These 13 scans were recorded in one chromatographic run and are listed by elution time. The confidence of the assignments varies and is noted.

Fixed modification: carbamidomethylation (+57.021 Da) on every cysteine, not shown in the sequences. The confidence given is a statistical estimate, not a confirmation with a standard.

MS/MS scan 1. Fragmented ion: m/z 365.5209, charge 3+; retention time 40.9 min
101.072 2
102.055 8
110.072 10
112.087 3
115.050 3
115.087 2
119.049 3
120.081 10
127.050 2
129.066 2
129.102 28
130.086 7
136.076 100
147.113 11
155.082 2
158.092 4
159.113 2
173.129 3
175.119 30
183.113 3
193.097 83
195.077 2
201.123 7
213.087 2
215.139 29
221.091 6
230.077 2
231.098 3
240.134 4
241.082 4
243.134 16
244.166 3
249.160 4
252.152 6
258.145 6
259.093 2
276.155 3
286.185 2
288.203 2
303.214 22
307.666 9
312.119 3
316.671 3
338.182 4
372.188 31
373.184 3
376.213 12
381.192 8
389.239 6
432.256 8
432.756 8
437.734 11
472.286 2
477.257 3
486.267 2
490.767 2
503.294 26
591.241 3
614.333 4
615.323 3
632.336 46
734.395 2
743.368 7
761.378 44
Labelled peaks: no assignments
Top candidate: unassigned

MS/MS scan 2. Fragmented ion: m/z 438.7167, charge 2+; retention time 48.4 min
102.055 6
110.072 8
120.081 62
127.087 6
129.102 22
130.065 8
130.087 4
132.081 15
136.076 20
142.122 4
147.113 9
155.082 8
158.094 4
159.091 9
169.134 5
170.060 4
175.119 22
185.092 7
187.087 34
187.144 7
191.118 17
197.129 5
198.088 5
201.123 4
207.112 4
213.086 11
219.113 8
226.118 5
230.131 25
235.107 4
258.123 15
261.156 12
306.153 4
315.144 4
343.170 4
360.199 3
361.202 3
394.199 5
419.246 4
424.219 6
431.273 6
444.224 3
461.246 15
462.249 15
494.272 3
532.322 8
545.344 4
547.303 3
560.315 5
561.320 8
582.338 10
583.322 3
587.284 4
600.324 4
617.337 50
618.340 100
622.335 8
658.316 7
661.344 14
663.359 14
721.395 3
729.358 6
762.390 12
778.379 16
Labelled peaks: [(147.113, "y1 +K"), (261.156, "y2 +N"), (424.219, "y3 +Y"), (587.284, "y4 +Y"), (658.316, "y5 +A"), (729.358, "y6 +A"), (219.113, "b2 +FA"), (129.102, "y1-H2O"), (130.087, "y1-NH3"), (191.118, "a2"), (120.081, "immonium F"), (136.076, "immonium Y")]
Top candidate: FAAYYNK
Reliability: 95%
Bonds covered: 6 of 6

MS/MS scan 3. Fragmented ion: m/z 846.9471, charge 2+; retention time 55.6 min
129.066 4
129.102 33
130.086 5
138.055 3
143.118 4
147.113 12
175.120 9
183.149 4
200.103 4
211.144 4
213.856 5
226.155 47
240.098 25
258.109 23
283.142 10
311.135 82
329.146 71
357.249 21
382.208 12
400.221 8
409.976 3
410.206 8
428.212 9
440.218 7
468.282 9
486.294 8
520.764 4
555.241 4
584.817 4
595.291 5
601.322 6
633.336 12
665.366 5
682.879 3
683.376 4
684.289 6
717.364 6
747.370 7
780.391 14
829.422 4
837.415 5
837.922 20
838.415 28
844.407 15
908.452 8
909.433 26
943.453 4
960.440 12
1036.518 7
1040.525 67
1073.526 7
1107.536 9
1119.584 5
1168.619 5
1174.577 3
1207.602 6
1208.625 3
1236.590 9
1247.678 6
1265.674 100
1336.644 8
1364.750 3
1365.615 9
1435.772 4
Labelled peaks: no assignments
Top candidate: unknown

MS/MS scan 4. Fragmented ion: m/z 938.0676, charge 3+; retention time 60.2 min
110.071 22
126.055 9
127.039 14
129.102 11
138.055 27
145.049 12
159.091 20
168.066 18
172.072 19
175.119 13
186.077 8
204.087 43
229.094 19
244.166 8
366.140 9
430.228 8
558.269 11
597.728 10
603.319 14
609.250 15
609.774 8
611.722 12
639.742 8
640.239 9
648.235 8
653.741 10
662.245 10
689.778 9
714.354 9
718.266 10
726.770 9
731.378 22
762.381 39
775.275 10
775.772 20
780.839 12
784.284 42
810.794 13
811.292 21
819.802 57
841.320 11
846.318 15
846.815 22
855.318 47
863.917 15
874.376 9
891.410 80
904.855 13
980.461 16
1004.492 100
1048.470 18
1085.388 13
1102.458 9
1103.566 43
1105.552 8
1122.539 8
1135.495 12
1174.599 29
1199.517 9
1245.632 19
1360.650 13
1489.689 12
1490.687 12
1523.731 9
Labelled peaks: no assignments
Top candidate: no peptide assigned

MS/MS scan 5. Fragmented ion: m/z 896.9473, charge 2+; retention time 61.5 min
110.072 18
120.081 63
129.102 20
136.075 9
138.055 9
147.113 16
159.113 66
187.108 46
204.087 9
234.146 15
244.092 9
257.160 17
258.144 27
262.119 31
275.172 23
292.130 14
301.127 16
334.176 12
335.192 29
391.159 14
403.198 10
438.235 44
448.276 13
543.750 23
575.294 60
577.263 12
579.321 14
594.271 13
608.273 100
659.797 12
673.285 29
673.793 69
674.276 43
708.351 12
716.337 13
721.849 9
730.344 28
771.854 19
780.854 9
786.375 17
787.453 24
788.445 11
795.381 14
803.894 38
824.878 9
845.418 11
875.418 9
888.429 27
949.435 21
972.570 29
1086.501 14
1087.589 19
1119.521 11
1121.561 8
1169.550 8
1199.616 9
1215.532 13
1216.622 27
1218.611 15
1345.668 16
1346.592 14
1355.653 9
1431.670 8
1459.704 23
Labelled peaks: [(147.113, "y1 +K"), (275.172, "y2 +Q"), (438.235, "y3 +Y"), (575.294, "y4 +H"), (787.453, "y6 +LV"), (972.570, "y8 +GK"), (1087.589, "y9 +D"), (1216.622, "y10 +E"), (1345.668, "y11 +E"), (1459.704, "y12 +N"), (803.894, "y13^2+ +F"), (187.108, "b2 +SV"), (334.176, "b3 +F"), (577.263, "b5 +NE"), (1119.521, "b10"), (1218.611, "b11 +V"), (1355.653, "b12 +H"), (129.102, "y1-H2O"), (257.160, "y2-H2O"), (258.144, "y2-NH3"), (1199.616, "y10-NH3"), (721.849, "y12-NH3^2+"), (795.381, "y13-NH3^2+"), (159.113, "a2"), (888.429, "precursor-NH3^2+"), (244.092, "internal NE"), (262.119, "internal FN"), (292.130, "internal YQ"), (301.127, "internal HY"), (391.159, "internal FNE"), (110.072, "immonium H"), (120.081, "immonium F"), (136.075, "immonium Y")]
Top candidate: SVFNEEDGKLVHYQK
Reliability: 99%
Bonds covered: 12 of 14

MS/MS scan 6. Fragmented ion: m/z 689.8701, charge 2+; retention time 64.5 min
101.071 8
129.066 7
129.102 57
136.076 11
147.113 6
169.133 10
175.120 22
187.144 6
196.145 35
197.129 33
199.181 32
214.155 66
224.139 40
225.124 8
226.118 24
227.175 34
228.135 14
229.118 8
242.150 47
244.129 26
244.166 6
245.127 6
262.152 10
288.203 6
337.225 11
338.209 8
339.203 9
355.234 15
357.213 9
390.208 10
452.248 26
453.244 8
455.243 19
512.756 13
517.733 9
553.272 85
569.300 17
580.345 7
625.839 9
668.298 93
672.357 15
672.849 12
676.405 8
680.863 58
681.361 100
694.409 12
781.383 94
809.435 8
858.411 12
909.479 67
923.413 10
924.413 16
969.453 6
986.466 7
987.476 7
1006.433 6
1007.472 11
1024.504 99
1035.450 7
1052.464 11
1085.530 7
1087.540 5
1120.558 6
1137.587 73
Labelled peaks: [(175.120, "y1 +R"), (262.152, "y2 +S"), (909.479, "y7"), (455.243, "y7^2+"), (1024.504, "y8 +D"), (512.756, "y8^2+"), (1137.587, "y9 +L"), (569.300, "y9^2+"), (625.839, "y10^2+ +L"), (242.150, "b2 +QL"), (355.234, "b3 +L"), (1007.472, "y8-NH3"), (1120.558, "y9-NH3"), (224.139, "b2-H2O"), (225.124, "b2-NH3"), (337.225, "b3-H2O"), (338.209, "b3-NH3"), (452.248, "b4-H2O"), (101.071, "a1"), (214.155, "a2"), (680.863, "precursor-H2O^2+"), (681.361, "precursor-NH3^2+")]
Top candidate: QLLDFRD[Methyl]SKSR
Reliability: 50%
Next best: QLLDFR[Methyl]DSKSR - 20%; QLLDFRDSK[Methyl]SR - 15%
The peaks do not settle the modification site.

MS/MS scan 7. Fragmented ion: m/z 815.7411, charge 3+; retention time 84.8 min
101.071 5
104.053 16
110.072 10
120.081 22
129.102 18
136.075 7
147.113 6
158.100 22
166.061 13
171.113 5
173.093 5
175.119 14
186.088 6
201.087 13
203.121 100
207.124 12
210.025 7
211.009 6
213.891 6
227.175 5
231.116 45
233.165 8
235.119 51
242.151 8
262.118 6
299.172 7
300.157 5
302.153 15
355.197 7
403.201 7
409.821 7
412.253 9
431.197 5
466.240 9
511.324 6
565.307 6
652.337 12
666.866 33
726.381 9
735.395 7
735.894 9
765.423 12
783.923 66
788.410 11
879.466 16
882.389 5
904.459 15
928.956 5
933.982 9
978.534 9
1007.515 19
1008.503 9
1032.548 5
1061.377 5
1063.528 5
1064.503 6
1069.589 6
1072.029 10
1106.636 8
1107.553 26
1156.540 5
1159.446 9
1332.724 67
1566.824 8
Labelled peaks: [(175.119, "y1 +R"), (466.240, "y4 +GAY"), (565.307, "y5 +V"), (652.337, "y6 +S"), (765.423, "y7 +L"), (879.466, "y8 +N"), (978.534, "y9 +V"), (1106.636, "y10 +K"), (1332.724, "y12 +PE"), (666.866, "y12^2+"), (735.395, "y13^2+ +H"), (1566.824, "y14 +P"), (783.923, "y14^2+"), (933.982, "y17^2+ +NAD"), (1007.515, "y18^2+ +F"), (1072.029, "y19^2+ +E"), (1107.553, "y20^2+ +A"), (231.116, "b2 +MV"), (302.153, "b3 +A"), (431.197, "b4 +E"), (1063.528, "y19-NH3^2+"), (203.121, "a2"), (403.201, "a4"), (171.113, "internal VA"), (173.093, "internal AE-CO"), (186.088, "internal NA"), (201.087, "internal AE"), (207.124, "internal PH-CO"), (235.119, "internal PH"), (262.118, "internal FN"), (300.157, "internal VAE"), (355.197, "internal PEK"), (104.053, "immonium M"), (110.072, "immonium H"), (120.081, "immonium F"), (136.075, "immonium Y"), (735.894, "y13^2+ M+1")]
Top candidate: MVAEFNADPHPEKVNLSVGAYR isolated at M+1
Reliability: 99%
Bonds covered: 15 of 21

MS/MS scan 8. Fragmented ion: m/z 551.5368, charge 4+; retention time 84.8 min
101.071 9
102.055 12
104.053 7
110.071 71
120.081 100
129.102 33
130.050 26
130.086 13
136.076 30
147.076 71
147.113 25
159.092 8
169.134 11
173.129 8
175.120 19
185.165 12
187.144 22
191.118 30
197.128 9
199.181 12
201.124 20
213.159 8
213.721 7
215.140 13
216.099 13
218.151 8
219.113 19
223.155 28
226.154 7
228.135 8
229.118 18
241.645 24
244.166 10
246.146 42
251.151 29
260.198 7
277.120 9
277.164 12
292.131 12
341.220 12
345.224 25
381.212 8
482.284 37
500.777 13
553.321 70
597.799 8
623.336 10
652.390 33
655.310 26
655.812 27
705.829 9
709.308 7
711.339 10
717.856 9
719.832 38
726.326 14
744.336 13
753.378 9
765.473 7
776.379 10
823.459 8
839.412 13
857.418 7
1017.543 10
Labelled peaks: no assignments
Top candidate: unknown

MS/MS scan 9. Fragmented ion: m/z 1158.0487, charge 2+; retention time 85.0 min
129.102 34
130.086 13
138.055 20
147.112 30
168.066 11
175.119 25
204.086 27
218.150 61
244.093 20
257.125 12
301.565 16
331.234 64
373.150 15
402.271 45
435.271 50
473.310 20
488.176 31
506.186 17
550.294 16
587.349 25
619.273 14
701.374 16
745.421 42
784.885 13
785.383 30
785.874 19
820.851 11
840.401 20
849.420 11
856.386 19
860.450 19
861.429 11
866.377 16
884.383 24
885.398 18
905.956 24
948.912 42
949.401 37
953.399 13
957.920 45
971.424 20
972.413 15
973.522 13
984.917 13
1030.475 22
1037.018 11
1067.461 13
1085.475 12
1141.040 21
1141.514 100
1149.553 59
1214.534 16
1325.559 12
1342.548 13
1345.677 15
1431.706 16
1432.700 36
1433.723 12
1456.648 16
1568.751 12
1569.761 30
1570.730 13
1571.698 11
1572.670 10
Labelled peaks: no assignments
Top candidate: unknown

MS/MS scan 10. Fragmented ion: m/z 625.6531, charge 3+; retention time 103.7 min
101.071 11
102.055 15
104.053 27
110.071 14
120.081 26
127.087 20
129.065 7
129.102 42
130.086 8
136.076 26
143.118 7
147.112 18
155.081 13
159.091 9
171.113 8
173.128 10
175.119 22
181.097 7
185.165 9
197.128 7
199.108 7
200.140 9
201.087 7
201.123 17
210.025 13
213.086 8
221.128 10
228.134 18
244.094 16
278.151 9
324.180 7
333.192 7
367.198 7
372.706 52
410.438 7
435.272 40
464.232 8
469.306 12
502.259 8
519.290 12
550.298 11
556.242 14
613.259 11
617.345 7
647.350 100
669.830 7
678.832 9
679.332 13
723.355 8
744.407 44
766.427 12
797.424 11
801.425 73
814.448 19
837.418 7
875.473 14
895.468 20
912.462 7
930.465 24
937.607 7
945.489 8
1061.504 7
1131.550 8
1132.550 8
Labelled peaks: no assignments
Top candidate: no reliable match

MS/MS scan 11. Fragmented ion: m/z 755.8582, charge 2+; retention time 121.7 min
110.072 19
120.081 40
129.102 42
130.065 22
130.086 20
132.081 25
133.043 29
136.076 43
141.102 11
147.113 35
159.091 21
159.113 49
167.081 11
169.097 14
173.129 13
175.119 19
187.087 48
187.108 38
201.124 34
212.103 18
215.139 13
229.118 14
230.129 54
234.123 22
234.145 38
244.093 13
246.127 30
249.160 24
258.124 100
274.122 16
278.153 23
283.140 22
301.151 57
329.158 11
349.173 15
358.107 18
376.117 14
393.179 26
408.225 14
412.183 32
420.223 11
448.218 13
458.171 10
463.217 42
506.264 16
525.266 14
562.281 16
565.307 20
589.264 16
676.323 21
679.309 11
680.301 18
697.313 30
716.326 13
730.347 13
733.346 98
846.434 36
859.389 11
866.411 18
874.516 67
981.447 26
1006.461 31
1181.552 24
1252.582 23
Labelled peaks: [(147.113, "y1 +K"), (278.153, "y2 +M"), (393.179, "y3 +D"), (506.264, "y4 +I"), (866.411, "y7 +CSL"), (981.447, "y8 +D"), (1181.552, "y10 +SL"), (1252.582, "y11 +A"), (258.124, "b2 +AW"), (329.158, "b3 +A"), (129.102, "y1-H2O"), (130.086, "y1-NH3"), (230.129, "a2"), (133.043, "immonium C(cam)"), (159.091, "immonium W")]
Top candidate: AWASLDCSLIDMK isolated at M+1
Reliability: 99%
Bonds covered: 8 of 12

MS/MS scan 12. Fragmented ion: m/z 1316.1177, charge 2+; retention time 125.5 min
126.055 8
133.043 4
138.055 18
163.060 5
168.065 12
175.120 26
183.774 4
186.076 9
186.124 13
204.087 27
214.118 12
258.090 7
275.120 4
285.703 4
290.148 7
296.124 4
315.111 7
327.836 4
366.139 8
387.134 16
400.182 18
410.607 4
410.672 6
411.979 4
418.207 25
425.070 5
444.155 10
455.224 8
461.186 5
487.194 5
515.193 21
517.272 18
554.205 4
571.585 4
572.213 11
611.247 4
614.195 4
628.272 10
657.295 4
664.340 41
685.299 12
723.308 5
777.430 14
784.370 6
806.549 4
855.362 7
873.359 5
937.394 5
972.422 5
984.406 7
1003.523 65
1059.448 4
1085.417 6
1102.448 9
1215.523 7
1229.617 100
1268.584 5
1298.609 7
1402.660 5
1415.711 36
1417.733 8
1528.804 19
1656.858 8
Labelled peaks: [(175.120, "y1 +R"), (290.148, "y2 +D"), (418.207, "y3 +Q"), (517.272, "y4 +V"), (664.340, "y5 +F"), (777.430, "y6 +I"), (1003.523, "y8 +PE"), (1229.617, "y10 +PE"), (1415.711, "y12 +VS"), (1528.804, "y13 +L"), (1656.858, "y14 +Q"), (214.118, "b2 +NV"), (400.182, "b4 +EG"), (685.299, "b7 +MGP"), (1102.448, "b10 +CEQ"), (1215.523, "b11 +L"), (1085.417, "b10-NH3"), (186.124, "a2"), (258.090, "internal PC"), (315.111, "internal GPC"), (387.134, "internal PCE"), (444.155, "internal GPCE"), (515.193, "internal PCEQ"), (133.043, "immonium C(cam)")]
Top candidate: NVEGMGPCEQLVSPEPEIFVQDR isolated at M+1
Reliability: 99%
Bonds covered: 14 of 22

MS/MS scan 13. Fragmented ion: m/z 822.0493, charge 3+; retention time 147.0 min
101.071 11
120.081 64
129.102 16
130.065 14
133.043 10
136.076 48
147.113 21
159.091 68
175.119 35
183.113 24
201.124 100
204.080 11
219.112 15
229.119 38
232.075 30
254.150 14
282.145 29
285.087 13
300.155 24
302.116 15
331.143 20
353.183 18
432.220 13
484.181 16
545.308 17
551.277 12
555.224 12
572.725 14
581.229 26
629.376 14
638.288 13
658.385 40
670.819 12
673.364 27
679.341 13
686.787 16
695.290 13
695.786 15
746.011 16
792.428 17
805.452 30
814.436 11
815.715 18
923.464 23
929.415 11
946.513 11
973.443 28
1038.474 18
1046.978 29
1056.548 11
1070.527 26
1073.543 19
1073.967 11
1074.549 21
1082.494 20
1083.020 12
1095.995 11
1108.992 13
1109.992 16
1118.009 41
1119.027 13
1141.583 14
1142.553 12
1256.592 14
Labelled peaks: [(175.119, "y1 +R"), (432.220, "y4 +EAG"), (545.308, "y5 +L"), (658.385, "y6 +L"), (805.452, "y7 +F"), (300.155, "b3 +LAD"), (219.112, "b4^2+ +H"), (282.145, "b3-H2O"), (815.715, "precursor-NH3^3+"), (120.081, "immonium F"), (136.076, "immonium Y"), (159.091, "immonium W")]
Top candidate: LADHGM[Oxidation]YFWDYGNAFLLEAGR isolated at M+2
Reliability: 55%

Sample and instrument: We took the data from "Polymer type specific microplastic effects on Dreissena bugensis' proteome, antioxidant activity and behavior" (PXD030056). The biological source of the sample is Dreissena rostriformis bugensis. The sample: material: digestive gland. Peptides were produced with trypsin as the protease. Which instrument? Q Exactive HF-X.